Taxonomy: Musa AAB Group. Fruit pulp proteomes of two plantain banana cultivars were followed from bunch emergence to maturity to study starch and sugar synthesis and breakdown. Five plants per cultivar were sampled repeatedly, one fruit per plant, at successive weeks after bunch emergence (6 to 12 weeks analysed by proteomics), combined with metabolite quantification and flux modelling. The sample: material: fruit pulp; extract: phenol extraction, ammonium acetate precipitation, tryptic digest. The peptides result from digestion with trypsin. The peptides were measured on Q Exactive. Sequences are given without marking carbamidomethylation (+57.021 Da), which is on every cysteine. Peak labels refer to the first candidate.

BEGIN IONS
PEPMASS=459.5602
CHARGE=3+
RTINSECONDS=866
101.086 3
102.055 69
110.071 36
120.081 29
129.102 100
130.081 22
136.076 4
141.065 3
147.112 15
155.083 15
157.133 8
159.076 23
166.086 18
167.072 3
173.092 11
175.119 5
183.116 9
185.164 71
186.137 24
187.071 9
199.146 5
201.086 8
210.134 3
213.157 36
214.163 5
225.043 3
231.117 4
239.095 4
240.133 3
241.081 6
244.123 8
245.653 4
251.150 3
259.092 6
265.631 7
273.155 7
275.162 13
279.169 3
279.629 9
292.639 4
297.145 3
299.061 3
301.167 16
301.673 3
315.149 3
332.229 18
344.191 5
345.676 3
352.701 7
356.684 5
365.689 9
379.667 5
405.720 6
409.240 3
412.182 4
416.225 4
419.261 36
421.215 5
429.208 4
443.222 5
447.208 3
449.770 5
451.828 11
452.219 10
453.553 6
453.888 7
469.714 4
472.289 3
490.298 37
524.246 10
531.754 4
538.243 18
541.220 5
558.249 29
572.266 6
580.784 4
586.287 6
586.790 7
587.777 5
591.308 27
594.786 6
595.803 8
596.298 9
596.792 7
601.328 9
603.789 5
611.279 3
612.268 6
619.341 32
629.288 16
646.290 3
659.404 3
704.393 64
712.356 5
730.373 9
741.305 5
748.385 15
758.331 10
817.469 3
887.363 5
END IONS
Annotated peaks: 147.112 [y1+], 332.229 [y3+], 419.261 [y4+], 210.134 [y4++], 490.298 [y5+], 245.653 [y5++], 619.341 [y6+], 748.385 [y7+], 531.754 [y10++], 595.803 [y11++], 421.215 [y12+++], 187.071 [b2+], 429.208 [b4+], 558.249 [b5+], 279.629 [b5++], 629.288 [b6+], 315.149 [b6++], 758.331 [b7+], 379.667 [b7++], 129.102 [y1-H2O+], 472.289 [y5-H2O+], 601.328 [y6-H2O+], 301.167 [y6-H2O++], 730.373 [y7-H2O+], 365.689 [y7-H2O++], 412.182 [b4-NH3+], 541.220 [b5-NH3+], 611.279 [b6-H2O+], 612.268 [b6-NH3+], 741.305 [b7-NH3+], 159.076 [a2+], 453.553 [precursor-H2O+++], 453.888 [precursor-NH3+++], 273.155 [SGK internal], 344.191 [ASGK internal], 443.222 [AKNE internal], 102.055 [E immonium]
Likeliest peptide: DAKNEAEEASGKK
Probability correct: 0.99
Modifications: none | Monoisotopic mass: 1375.6579 Da | Matched intensity: 46% | Bond coverage: 11 of 12 | Precursor neutral mass: 1375.659 Da